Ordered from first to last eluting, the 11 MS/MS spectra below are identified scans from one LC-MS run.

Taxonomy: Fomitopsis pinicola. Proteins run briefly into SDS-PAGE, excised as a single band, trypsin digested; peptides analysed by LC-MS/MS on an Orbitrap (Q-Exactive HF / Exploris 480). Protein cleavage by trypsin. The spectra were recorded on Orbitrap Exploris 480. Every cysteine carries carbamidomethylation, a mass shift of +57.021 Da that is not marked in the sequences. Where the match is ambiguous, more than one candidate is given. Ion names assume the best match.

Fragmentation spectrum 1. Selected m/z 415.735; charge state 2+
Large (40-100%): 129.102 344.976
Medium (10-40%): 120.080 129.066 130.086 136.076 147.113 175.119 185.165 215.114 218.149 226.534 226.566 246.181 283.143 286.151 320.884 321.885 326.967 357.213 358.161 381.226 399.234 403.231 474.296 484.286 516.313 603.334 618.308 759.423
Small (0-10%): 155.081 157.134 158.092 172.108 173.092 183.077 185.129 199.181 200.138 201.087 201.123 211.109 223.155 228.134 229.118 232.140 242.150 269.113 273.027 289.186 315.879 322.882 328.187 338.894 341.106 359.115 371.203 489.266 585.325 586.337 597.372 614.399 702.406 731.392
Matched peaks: 147.113 -> y1 +K, 246.181 -> y2 +V, 474.296 -> y4 +VE, 603.334 -> y5 +E, 702.406 -> y6 +V, 759.423 -> y7 +G, 129.066 -> b2 +AG, 228.134 -> b3 +V, 129.102 -> y1-H2O, 130.086 -> y1-NH3, 357.213 -> y3-H2O, 585.325 -> y5-H2O, 200.138 -> a3
Leading candidate: AGVEVEVK
Posterior probability: 99%
Monoisotopic mass: 829.4545 Da
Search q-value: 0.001

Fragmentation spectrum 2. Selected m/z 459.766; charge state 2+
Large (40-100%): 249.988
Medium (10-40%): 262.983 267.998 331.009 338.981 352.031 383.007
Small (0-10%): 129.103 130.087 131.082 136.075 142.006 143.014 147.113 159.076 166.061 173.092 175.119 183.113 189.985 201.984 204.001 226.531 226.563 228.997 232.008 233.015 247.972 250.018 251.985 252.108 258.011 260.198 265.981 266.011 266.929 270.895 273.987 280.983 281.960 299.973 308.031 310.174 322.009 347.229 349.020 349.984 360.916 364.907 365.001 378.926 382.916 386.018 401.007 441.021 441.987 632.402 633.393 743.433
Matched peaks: 147.113 -> y1 +K, 260.198 -> y2 +L, 347.229 -> y3 +S, 632.402 -> y6 +ATL, 159.076 -> b2 +AS, 129.103 -> y1-H2O, 130.087 -> y1-NH3, 743.433 -> y7-NH3, 131.082 -> a2
Leading candidate: ASQATLSLK
Posterior probability: 90%
Monoisotopic mass: 917.5182 Da
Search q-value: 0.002

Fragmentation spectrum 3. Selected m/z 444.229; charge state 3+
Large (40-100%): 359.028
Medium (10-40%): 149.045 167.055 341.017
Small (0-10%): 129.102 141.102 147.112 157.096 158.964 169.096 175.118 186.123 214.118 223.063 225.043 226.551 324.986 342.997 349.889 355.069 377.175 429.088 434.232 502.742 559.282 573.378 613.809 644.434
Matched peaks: 175.118 -> y1 +R, 377.175 -> y3 +SD, 502.742 -> y8^2, 559.282 -> y9^2 +L, 214.118 -> b2 +NV, 186.123 -> a2
Leading candidate: NVLQDRLDSDR
Posterior probability: 90%
Monoisotopic mass: 1329.6637 Da
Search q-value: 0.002

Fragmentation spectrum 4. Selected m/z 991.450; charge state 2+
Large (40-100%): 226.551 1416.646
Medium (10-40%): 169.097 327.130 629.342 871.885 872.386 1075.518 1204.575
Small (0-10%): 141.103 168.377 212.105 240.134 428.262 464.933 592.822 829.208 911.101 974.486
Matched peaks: 428.262 -> y4, 629.342 -> y6 +SN, 974.486 -> y9 +VMD, 1075.518 -> y10 +T, 1204.575 -> y11 +E, 1416.646 -> y13 +PD, 871.885 -> y16^2 +PND, 169.097 -> b2 +AP, 240.134 -> b3 +A, 141.103 -> a2, 212.105 -> internal-PN, 327.130 -> internal-PND, 872.386 -> y16^2 iso1
Leading candidate: APAPNDPDETVMDSNPGVR
Posterior probability: 90%
Monoisotopic mass: 1980.8847 Da
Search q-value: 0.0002

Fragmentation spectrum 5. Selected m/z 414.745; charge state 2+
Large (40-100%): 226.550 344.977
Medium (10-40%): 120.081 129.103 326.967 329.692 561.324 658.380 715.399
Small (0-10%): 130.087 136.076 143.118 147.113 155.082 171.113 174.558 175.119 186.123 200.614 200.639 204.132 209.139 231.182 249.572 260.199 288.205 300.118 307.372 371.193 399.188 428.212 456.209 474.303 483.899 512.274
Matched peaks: 147.113 -> y1 +K, 260.199 -> y2 +L, 561.324 -> y5 +SDV, 658.380 -> y6 +P, 329.692 -> y6^2, 715.399 -> y7 +G, 171.113 -> b2 +LG, 129.103 -> y1-H2O, 130.087 -> y1-NH3, 143.118 -> a2, 300.118 -> internal-PSD, 399.188 -> internal-PSDV, 512.274 -> internal-PSDVL
Leading candidate: LGPSDVLK
Posterior probability: 99%
Monoisotopic mass: 827.4753 Da
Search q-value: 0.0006

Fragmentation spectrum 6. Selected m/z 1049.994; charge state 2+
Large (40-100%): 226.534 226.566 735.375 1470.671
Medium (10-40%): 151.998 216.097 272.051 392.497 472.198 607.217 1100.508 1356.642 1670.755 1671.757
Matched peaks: 735.375 -> y7, 1100.508 -> y10 +YSD, 1356.642 -> y13 +GAQ, 1470.671 -> y15 +GG, 1670.755 -> y17 +SL, 216.097 -> b2 +NT, 1671.757 -> y17 iso1
Leading candidate: NTGGVSLGGGAQYSDPFTGASR
Posterior probability: 90%
Monoisotopic mass: 2097.9716 Da
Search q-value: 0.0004

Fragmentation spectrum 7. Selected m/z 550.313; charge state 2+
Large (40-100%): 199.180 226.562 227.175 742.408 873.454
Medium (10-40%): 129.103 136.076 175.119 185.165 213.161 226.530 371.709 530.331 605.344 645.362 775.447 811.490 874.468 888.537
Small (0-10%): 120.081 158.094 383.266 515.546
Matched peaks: 175.119 -> y1 +R, 530.331 -> y4 +LLE, 645.362 -> y5 +D, 742.408 -> y6 +P, 371.709 -> y6^2, 873.454 -> y7 +M, 227.175 -> b2 +LI, 158.094 -> y1-NH3, 199.180 -> a2
Leading candidate: LIMPDLLER
Posterior probability: 99%
Monoisotopic mass: 1098.6107 Da
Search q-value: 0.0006

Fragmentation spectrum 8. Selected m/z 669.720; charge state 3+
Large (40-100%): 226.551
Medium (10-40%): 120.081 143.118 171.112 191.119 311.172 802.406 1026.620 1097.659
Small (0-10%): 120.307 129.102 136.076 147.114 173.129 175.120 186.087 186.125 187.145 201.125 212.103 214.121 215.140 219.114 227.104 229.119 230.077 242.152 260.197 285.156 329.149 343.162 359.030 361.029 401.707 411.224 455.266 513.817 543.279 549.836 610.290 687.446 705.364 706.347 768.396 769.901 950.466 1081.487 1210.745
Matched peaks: 147.114 -> y1 +K, 260.197 -> y2 +L, 687.446 -> y6, 1026.620 -> y9 +PEL, 513.817 -> y9^2, 1097.659 -> y10 +A, 1210.745 -> y11 +I, 171.112 -> b2 +AV, 242.152 -> b3 +A, 455.266 -> b5 +NV, 129.102 -> y1-H2O, 143.118 -> a2, 285.156 -> internal-VAN, 329.149 -> internal-VND, 343.162 -> internal-NDI, 411.224 -> internal-IAPE
Leading candidate: AVANVNDIIAPELIKADLK
Posterior probability: 99%
Monoisotopic mass: 2006.1412 Da
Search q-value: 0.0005

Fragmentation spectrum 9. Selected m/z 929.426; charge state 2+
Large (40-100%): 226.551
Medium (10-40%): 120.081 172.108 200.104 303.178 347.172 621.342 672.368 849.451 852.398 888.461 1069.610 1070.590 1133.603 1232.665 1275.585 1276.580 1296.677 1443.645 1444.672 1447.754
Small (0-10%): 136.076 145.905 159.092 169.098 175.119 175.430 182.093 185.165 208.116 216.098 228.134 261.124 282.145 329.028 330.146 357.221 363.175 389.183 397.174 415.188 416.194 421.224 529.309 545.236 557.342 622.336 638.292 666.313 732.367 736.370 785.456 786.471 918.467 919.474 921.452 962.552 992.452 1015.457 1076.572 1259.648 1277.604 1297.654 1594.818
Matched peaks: 175.119 -> y1 +R, 303.178 -> y2 +Q, 666.313 -> y5 +FTD, 852.398 -> y6 +W, 1015.457 -> y7 +Y, 1275.585 -> y9 +PY, 638.292 -> y9^2, 1443.645 -> y11 +PA, 415.188 -> b4, 282.145 -> b3-H2O, 397.174 -> b4-H2O, 120.081 -> imm. F, 136.076 -> imm. Y, 159.092 -> imm. W, 1276.580 -> y9 iso1
Leading candidate: EGIDPAPYYWFTDQR
Posterior probability: 99%
Monoisotopic mass: 1856.8370 Da
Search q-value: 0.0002
Probably mixed in: QAFSQYGNILDSIVM(+15.99)R/2 at m/z 929.46, with 200.104 -> b2, 347.172 -> b3, 421.224 -> y3, 621.342 -> y5, 736.370 -> y6, 849.451 -> y7, 1076.572 -> y9, 1133.603 -> y10

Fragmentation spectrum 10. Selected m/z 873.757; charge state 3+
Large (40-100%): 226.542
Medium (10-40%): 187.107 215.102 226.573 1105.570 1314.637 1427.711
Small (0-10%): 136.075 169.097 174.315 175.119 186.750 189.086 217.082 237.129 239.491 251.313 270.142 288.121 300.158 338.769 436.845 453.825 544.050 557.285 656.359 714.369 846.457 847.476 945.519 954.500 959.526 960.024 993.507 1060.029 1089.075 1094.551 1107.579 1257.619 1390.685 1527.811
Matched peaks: 993.507 -> y9, 1094.551 -> y10 +T, 1257.619 -> y11 +Y, 1314.637 -> y12 +G, 1427.711 -> y13 +L, 714.369 -> y13^2, 215.102 -> b2 +DV, 187.107 -> a2, 136.075 -> imm. Y
Leading candidate: DVSEAEALDYVLGYTGANDVSFRK
Posterior probability: 90%
Monoisotopic mass: 2618.2500 Da
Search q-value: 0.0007

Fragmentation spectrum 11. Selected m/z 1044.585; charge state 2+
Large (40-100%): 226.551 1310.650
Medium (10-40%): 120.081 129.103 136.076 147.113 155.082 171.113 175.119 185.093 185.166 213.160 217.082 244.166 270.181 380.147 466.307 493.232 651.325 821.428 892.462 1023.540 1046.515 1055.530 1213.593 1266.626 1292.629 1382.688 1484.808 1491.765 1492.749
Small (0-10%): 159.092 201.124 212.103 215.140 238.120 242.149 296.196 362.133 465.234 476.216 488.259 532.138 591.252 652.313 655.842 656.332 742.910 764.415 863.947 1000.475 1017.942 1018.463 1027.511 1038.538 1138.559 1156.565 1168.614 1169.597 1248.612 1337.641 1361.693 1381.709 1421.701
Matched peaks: 147.113 -> y1 +K, 244.166 -> y2 +P, 1491.765 -> y14, 171.113 -> b2 +AV, 270.181 -> b3 +V, 129.103 -> y1-H2O, 466.307 -> b5-H2O, 120.081 -> imm. F
Leading candidate: AVVLTISSDNGLFELTALPK
Posterior probability: 90%
Monoisotopic mass: 2087.1514 Da
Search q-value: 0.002